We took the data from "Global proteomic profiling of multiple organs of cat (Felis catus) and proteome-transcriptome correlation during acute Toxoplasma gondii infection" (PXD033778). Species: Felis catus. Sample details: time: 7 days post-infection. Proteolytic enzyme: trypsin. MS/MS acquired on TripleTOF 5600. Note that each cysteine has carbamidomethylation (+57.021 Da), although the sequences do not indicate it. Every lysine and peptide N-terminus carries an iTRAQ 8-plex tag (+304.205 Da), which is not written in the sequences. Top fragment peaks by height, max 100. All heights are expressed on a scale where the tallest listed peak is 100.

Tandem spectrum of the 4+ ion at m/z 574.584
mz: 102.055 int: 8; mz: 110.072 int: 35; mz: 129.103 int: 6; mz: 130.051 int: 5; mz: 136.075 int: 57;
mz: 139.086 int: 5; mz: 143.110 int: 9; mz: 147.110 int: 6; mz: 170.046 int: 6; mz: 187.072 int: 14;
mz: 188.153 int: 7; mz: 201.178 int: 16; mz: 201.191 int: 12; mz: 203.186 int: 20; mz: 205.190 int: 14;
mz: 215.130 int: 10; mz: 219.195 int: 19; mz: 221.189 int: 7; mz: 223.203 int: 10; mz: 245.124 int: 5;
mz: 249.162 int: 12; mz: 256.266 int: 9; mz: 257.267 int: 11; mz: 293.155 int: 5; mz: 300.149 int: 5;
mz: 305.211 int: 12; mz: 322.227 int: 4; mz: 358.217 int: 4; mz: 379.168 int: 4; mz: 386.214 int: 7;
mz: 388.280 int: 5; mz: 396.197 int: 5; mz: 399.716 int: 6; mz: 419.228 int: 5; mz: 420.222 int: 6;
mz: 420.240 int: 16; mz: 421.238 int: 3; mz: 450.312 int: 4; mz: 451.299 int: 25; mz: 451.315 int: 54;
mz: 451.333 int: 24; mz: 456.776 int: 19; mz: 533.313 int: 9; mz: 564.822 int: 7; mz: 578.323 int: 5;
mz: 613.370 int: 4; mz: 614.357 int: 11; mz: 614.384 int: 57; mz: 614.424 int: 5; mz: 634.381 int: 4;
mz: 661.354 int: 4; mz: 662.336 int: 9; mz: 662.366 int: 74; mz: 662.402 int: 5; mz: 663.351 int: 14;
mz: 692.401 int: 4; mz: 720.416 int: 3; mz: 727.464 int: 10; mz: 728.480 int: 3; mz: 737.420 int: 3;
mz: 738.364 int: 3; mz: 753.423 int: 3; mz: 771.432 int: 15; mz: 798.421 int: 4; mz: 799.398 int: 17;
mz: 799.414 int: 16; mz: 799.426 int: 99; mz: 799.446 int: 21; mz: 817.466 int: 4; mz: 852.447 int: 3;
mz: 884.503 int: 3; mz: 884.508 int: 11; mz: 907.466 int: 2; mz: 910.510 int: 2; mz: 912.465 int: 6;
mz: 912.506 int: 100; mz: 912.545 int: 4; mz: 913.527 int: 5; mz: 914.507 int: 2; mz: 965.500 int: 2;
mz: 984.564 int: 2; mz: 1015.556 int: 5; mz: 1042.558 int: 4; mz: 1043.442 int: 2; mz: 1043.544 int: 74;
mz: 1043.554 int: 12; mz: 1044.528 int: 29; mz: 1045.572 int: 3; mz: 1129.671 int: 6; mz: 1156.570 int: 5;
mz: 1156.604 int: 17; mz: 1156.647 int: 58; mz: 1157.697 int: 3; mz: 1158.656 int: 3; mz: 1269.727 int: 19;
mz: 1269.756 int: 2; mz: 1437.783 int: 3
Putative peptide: DLEHLMLLIGELYK
Match confidence: high
Modified residues: only the fixed ones
Formula: C92[13C]14H175N23[15N]2O28S
Intensity explained: 51%
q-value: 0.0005
Protein match: Nucleoporin 205 (NUP205, A0ABI7WIM5)
Location: 438-451
Protein's organism: Felis catus
Fragment matches: y1+ = 451.315, y2+ = 614.384, y3+ = 727.464, y5+ = 913.527, b1+ = 420.240, b2+ = 533.313, b3+ = 662.366, b4+ = 799.426, b5+ = 912.506, b6+ = 1043.554, b7+ = 1156.647, b8+ = 1269.727, b10++ = 720.416, a3+ = 634.381, a4+ = 771.432, a6+ = 1015.556, internal GE = 187.072, internal LML = 358.217, imm E = 102.055, imm H = 110.072, imm Y = 136.075, intact tag = 305.211